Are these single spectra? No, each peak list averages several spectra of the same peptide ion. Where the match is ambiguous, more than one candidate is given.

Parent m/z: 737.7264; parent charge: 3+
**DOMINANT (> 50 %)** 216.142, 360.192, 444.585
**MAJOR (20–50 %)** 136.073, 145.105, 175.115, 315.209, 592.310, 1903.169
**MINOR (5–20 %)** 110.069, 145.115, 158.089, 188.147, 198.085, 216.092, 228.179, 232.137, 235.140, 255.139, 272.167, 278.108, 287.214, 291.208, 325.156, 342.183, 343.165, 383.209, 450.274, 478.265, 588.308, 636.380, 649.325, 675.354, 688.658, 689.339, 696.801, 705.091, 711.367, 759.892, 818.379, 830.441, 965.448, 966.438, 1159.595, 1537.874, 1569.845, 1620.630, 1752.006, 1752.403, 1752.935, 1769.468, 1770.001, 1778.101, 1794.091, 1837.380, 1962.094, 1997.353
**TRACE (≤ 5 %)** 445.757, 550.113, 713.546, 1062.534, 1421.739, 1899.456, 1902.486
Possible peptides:
#1 (itraq4)-AVYNTPPSK(itraq4)FETIDQGR (confident)
Modifications: an iTRAQ 4-plex tag on the N-terminus and an iTRAQ 4-plex tag on K9 | Chemical formula: C93[13C]6H155N25[15N]2O30 | Protein match: Photosynthetic NDH subunit of subcomplex B 2, chloroplastic (PNSB2, Q94AQ8) | Organism: Arabidopsis thaliana | Order not shown by the fragments: P7-K9, T12-D14
Ions assigned: {"imm(Y)": 136.073, "intact tag": 145.105, "y1-NH3": 158.089, "y1": 175.115, "a1": 188.147, "internal NT-H2O": 198.085, "internal NT": 216.092, "b1": 216.142, "y2": 232.137, "internal YN": 278.108, "a2": 287.214, "b2": 315.209, "y3-H2O": 342.183, "y3-NH3": 343.165, "y3": 360.192, "a3": 450.274, "b3": 478.265, "b4": 592.310, "b5-H2O": 675.354, "y6": 689.339, "y11^2+": 711.367, "y12^2+": 759.892, "y7": 818.379, "internal PPSK(itraq4)FE": 830.441, "y8": 965.448, "y8 iso1": 966.438, "y11": 1421.739}

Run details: Taxonomy: Arabidopsis thaliana. Fragmentation technique: HCD.